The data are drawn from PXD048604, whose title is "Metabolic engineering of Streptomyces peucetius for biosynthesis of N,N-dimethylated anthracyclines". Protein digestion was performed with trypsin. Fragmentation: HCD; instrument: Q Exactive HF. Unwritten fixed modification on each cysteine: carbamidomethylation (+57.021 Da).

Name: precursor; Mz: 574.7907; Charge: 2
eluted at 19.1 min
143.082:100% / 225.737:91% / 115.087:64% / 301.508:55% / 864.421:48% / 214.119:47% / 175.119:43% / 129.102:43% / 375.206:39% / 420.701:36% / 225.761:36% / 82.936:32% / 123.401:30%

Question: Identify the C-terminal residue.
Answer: That is arginine (R).

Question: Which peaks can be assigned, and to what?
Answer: 175.119 is y1, 375.206 is y6 2+, 864.421 is y7, 143.082 is b2, 214.119 is b3, 115.087 is a2

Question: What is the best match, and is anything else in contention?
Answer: AAAADAM[Oxidation]DKLR
Posterior probability: 0.99

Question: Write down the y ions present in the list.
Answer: y1, y6 and y7.

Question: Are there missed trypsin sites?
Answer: 1 (after K9).

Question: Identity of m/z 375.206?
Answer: m/z 375.206 represents y6 2+, namely the last 6 residues (AMDKLR), charge 2+.